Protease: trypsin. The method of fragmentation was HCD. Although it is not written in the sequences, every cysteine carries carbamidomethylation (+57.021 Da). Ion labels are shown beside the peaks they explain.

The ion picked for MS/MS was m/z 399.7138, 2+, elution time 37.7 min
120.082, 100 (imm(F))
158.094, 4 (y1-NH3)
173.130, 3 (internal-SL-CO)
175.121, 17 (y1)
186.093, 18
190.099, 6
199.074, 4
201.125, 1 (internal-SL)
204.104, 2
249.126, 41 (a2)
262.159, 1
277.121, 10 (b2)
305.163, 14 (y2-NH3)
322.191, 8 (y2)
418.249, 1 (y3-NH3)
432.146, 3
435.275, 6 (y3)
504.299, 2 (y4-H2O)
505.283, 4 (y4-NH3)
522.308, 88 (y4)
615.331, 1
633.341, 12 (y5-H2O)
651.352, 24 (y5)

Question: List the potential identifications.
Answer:
#1 FESLFR, 99%